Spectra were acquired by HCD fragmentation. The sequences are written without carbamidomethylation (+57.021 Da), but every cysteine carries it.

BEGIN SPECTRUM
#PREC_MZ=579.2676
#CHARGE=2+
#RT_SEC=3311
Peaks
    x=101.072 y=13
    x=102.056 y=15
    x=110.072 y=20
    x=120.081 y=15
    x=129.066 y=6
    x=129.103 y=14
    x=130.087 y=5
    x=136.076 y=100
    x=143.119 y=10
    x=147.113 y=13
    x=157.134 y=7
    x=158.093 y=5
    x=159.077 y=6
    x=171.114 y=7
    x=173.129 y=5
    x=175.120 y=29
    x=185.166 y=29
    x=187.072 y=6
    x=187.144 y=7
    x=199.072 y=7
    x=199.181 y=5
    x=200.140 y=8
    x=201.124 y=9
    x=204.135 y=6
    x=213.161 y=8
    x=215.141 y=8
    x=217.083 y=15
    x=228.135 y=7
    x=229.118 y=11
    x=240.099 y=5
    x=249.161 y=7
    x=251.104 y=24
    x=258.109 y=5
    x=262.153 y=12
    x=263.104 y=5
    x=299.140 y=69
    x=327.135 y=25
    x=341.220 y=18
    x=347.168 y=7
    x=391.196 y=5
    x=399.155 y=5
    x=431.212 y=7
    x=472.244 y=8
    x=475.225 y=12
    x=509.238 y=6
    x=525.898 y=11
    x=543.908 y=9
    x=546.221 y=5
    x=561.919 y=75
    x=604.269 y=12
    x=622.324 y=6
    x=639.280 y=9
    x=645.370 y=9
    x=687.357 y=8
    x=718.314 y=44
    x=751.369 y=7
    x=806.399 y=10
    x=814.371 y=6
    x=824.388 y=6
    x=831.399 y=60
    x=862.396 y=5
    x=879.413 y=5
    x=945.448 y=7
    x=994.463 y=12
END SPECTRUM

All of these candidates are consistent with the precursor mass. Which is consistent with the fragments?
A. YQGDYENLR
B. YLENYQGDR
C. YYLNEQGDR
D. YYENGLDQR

C fits best. Match counts for b and y ions: 2 for A, 4 for B, 8 for C and 4 for D.

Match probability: 0.99
Ion assignments: 101.072 [imm. Q]; 102.056 [imm. E]; 136.076 [imm. Y]; 158.093 [y(1)-NH3]; 175.120 [y(1)]; 200.140 [int. LN-CO]; 228.135 [int. LN]; 240.099 [int. EQ-H2O]; 258.109 [int. EQ]; 299.140 [a(2)]; 327.135 [b(2)]; 347.168 [y(3)]; 475.225 [y(4)]; 604.269 [y(5)]; 718.314 [y(6)]; 814.371 [y(7)-NH3]; 831.399 [y(7)]; 994.463 [y(8)]